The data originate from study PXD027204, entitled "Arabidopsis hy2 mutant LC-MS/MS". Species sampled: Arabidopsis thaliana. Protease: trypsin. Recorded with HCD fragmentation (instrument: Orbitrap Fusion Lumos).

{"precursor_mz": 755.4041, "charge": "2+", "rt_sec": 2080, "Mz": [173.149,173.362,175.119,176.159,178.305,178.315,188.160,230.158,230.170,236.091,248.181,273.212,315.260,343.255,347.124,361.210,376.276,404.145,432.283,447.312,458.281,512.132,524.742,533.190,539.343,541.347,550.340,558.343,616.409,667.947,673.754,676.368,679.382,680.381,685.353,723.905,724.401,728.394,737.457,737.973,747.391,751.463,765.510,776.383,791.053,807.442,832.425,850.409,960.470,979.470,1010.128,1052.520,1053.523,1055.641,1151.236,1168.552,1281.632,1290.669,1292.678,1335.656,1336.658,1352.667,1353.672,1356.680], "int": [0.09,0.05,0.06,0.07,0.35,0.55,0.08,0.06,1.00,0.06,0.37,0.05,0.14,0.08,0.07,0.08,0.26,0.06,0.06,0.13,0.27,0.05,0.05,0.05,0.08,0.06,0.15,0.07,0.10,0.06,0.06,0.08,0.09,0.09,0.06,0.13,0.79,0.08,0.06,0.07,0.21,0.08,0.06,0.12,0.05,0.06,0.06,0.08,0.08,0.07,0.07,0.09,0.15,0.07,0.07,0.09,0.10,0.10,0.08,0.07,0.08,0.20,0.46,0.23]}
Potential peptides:
  (tmt)-IDNMQESSK(tmt) (90%)
PTMs: a TMT 6/10/11-plex tag on the N-terminus and a TMT 6/10/11-plex tag on K9
Elemental formula: C57[13C]8H110N14[15N]2O22S
Calculated monoisotopic mass: 1508.7910 Da
Precursor mass error: +1.7 ppm
Explained intensity: 26%
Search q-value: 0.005
Neutral mass: 1508.794 Da
Order not shown by the fragments: N3-M4
Marked peaks: 230.17 is tag ion, 315.26 is a1, 343.26 is b1, 376.28 is y1, 458.28 is b2, 550.34 is y3, 679.38 is y4, 685.35 is b4-18, 807.44 is y5, 960.47 is b6, 1052.52 is y7